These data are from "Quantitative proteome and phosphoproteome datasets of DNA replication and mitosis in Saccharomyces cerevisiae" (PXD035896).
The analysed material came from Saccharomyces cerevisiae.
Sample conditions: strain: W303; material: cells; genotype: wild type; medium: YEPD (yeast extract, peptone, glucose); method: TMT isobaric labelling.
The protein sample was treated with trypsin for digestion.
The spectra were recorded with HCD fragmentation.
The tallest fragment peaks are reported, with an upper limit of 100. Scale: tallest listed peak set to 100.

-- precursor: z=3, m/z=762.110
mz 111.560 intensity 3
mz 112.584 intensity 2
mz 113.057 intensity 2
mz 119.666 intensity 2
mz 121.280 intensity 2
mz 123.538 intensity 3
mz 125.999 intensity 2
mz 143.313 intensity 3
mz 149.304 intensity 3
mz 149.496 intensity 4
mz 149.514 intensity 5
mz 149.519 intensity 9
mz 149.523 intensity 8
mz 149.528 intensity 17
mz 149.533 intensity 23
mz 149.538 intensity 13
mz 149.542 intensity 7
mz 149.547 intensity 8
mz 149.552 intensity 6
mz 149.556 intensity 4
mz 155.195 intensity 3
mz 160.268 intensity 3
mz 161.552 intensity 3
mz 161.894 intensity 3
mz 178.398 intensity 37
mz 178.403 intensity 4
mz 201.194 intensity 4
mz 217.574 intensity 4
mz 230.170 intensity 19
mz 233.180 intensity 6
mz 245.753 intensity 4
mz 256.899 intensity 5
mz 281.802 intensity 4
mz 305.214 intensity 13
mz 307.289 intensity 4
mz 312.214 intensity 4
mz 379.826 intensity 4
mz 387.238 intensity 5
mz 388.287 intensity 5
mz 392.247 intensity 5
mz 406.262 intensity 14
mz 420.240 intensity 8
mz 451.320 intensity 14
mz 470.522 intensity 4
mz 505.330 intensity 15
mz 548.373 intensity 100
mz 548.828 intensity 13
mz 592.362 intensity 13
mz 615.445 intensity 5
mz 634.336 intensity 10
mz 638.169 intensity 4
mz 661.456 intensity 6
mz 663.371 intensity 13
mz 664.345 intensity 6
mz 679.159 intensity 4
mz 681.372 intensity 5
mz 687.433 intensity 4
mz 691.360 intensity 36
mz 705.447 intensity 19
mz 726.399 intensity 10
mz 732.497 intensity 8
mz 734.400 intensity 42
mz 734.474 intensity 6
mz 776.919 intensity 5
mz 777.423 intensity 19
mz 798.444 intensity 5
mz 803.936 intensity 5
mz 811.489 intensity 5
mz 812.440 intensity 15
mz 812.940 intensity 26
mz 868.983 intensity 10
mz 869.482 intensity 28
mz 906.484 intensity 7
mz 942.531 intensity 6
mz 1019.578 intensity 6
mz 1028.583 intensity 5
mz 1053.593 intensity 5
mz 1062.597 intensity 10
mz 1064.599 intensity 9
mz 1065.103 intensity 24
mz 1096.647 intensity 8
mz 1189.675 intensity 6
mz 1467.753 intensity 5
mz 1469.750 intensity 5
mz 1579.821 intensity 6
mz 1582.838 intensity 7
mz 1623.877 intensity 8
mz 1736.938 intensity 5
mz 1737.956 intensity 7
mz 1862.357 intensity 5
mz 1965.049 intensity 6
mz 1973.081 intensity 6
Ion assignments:
mz,ion
305.214,cleaved tag
406.262,b1
451.320,y1
548.373,y2
548.828,b4^2
661.456,y3
664.345,b3
726.399,b7^2
732.497,y4
776.919,b8^2
812.440,b9^2
812.940,b9^2 M+1
868.983,b10^2
1096.647,b4
1623.877,b9
1736.938,b10
Candidate peptides: {"[TMTpro]-TEEK[TMTpro]PEETAIPK[TMTpro]": "almost certain"}
Elemental formula: C83[13C]21H173N17[15N]6O32; Monoisotopic mass: 2283.3144 Da; Intensity explained: 29%; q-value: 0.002; Protein: Mitochondrial distribution and morphology protein 38 (MDM38, Q08179); Location: 437-448; Species: Saccharomyces cerevisiae; Observed mass: 2283.308 Da